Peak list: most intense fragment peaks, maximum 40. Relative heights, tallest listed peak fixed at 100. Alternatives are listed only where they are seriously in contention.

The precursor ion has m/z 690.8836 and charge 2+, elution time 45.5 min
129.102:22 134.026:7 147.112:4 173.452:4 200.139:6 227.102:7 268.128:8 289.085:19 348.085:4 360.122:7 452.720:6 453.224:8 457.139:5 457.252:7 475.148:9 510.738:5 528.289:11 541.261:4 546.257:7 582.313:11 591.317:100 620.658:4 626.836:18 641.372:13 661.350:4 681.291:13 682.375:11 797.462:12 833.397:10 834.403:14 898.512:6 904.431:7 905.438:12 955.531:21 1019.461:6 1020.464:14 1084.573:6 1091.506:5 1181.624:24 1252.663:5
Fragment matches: {"b2": 200.139, "PE internal": 227.102, "y5": 457.252, "y6": 528.289, "PEGTGV internal": 541.261, "y13-18^2": 582.313, "y13^2": 591.317, "y14^2": 626.836, "y7": 641.372, "prec-17^2": 682.375, "y9": 797.462, "y10": 898.512, "y11": 955.531, "y12": 1084.573, "y13": 1181.624, "y14": 1252.663}
Interpretation: KAPEGTGVIAGGPAR
Confidence: very strong, 99%
Modified residues: none
Precursor error: +0.4 ppm
Intensity explained: 56%
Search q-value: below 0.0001
Protein match: Small ribosomal subunit protein uS5 (rpsE, A0ABV1D8R3)
Protein positions: 101-115
Species: Enterocloster hominis
Measured neutral mass: 1379.753 Da
Order not fixed by the main ion series: G7-V8, G11-R15

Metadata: Conditions of this sample: material: cell lysate; treatment: vehicle (DMSO); time: 4 h. Digest: trypsin. The spectra were recorded on Orbitrap Fusion.